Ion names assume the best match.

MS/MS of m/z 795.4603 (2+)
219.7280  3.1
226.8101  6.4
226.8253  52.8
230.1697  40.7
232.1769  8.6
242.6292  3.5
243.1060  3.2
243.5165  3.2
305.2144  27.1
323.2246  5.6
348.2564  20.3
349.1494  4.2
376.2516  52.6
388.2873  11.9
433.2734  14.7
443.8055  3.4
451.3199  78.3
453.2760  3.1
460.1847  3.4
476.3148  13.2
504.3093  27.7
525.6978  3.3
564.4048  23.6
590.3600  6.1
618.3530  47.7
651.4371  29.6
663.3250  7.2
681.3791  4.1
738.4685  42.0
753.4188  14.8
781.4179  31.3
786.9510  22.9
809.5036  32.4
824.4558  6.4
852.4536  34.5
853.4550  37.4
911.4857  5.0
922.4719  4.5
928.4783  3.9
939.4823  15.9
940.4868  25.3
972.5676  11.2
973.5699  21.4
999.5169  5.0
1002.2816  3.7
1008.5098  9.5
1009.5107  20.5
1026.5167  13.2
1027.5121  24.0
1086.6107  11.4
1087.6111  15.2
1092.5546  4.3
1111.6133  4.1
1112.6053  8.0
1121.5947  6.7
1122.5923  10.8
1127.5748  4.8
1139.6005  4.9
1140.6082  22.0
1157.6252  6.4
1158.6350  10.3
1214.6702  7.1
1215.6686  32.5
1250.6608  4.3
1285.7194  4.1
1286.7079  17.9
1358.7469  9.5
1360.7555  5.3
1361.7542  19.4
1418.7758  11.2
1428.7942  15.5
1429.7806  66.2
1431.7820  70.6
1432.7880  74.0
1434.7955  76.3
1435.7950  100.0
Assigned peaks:
y1 +K(tmtpro)	451.3199
y2 +L	564.4048
y3 +S	651.4371
y4 +S	738.4685
y5 +A	809.5036
y6 +Y	972.5676
y7 +N	1086.6107
y9 +GA	1214.6702
b1 +(tmtpro)-A	376.2516
b2 +G	433.2734
b3 +A	504.3093
b4 +N	618.3530
b5 +Y	781.4179
b6 +A	852.4536
b7 +S	939.4823
b8 +S	1026.5167
b9 +L	1139.6005
b8-H2O	1008.5098
b9-H2O	1121.5947
a1	348.2564
a3	476.3148
a4	590.3600
a5	753.4188
a6	824.4558
a7	911.4857
a9	1111.6133
precursor-NH3²⁺	786.9510
internal ANY	349.1494
cleaved tag	305.2144
b6 13C	853.4550
y7 13C	1087.6111
Peptide candidates:
1. (tmtpro)-AGANYASSLK(tmtpro) - confident
Mods: a TMTpro tag on the N-terminus and a TMTpro tag on K10
Calculated mass: 1588.9070 Da
Cleavages seen: 9 of 9
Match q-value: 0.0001
Protein: branched-chain-amino-acid transaminase (ilvE, Q6MNU9)
Residues the ladder does not order: none

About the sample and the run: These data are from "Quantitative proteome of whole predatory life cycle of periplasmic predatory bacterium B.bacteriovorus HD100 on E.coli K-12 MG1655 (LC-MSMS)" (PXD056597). Sample: Bdellovibrio bacteriovorus HD100. Recorded for this sample: strain: HD100 and K-12 MG1655; material: cell pellet; genotype: wild type; medium: Ca/HEPES buffer. Enzymatic digestion was performed using trypsin. These spectra were measured on Orbitrap Fusion Lumos.